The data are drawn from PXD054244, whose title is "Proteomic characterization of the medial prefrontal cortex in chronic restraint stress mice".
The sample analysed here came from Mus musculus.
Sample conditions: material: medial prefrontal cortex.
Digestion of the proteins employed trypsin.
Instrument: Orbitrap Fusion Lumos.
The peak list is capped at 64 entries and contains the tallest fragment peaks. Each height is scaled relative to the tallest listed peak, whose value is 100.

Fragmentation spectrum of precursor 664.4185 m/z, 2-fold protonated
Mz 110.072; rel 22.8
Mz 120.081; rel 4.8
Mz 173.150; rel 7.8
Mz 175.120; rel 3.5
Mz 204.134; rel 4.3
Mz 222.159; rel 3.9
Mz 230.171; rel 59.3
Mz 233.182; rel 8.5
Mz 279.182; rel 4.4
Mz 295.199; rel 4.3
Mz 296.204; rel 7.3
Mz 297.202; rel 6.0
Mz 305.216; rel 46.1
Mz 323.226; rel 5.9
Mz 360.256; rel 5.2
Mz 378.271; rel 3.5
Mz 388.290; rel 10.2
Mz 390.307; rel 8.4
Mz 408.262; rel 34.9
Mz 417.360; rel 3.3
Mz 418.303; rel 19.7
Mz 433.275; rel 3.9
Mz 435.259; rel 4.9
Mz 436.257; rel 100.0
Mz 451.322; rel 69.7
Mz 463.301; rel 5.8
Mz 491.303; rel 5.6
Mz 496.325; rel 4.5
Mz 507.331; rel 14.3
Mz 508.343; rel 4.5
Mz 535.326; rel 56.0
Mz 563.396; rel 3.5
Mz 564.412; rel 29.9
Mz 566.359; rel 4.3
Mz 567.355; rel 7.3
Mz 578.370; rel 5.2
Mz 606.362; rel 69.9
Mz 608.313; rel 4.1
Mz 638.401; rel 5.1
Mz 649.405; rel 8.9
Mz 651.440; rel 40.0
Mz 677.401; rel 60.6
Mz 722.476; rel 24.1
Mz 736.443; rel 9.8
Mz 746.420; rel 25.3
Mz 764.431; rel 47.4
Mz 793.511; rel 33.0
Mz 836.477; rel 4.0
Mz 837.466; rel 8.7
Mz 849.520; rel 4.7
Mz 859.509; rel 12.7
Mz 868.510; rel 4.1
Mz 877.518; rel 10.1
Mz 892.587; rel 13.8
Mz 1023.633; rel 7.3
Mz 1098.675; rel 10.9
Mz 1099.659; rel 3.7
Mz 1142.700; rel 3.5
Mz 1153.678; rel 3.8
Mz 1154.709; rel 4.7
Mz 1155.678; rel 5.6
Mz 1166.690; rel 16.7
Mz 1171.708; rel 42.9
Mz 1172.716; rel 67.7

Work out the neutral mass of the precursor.
1326.822 Da, the result of (m/z minus 1.00728) times 2.

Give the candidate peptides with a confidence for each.
(+304.21)-MVAASIK(+304.21) (0.99)

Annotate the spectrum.
cleaved tag = 305.216; a(1) = 408.262; b(1) = 436.257; y(1) = 451.322; a(2) = 507.331; b(2) = 535.326; y(2) = 564.412; a(3) = 578.370; b(3) = 606.362; a(4) = 649.405; y(3) = 651.440; b(4) = 677.401; y(4) = 722.476; a(5) = 736.443; b(5)-H2O = 746.420; b(5) = 764.431; y(5) = 793.511; a(6) = 849.520; b(6)-H2O = 859.509; b(6) = 877.518; y(6) = 892.587

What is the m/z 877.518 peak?
That peak, m/z 877.518, is b(6): the first 6 residues (MVAASI), charge 1+.